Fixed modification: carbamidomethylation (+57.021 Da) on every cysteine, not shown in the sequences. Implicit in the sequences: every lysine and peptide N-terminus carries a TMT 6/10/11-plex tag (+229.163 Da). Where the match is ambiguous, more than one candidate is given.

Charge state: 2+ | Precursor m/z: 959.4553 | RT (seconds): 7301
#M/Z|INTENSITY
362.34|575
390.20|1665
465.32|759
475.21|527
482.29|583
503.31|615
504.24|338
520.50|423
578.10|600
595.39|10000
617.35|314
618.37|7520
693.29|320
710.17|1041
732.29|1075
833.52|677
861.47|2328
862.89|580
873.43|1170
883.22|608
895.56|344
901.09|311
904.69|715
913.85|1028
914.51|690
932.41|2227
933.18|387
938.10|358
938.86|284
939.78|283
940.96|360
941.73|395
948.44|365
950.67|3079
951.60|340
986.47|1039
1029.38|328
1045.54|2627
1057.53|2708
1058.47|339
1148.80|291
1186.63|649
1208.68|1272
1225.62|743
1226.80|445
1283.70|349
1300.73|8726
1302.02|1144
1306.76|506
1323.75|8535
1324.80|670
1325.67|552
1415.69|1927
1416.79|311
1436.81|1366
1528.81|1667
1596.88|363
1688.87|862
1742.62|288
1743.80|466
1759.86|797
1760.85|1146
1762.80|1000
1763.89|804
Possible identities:
1. CIDNEALYDICFR	firm
PTMs: only the fixed ones
Chemical formula: C80[13C]4H129N20[15N]O26S2
Calculated monoisotopic mass: 1916.8964 Da
Mass error: -0.2 ppm
Neutral mass: 1916.896 Da
Labelled peaks:
  595.39 y4
  1300.73 y10
  1323.75 b9
  618.37 b3
  950.67 precursor-H2O++
  1057.53 y8
  1045.54 b7
  861.47 b5
  932.41 b6
  1415.69 y11
  1528.81 y12
  390.20 b1
  1436.81 b10
  1208.68 b8
  873.43 y6
  732.29 b4
  986.47 y7
  465.32 y3-NH3
  914.51 b6-H2O
  833.52 a5
  1324.80 b9 13C
  1186.63 y9
  503.31 b2
  482.29 y3
  362.34 a1
  475.21 a2
  1306.76 b9-NH3
  1743.80 b12
  1596.88 b11
  1283.70 y10-NH3
  1058.47 y8 13C
  693.29 y5-NH3
  1416.79 y11 13C

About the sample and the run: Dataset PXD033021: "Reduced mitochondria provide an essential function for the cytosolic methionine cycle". Sampled organism(s): Paratrimastix pyriformis. Experimental condition: material: cells; tmt channels: differential centrifugation subcellular fractions (LOPIT). Digested with trypsin. Fragmentation was carried out by CID, with Orbitrap Fusion as the instrument. Fragment masses are of low resolution, good to about 0.5 m/z.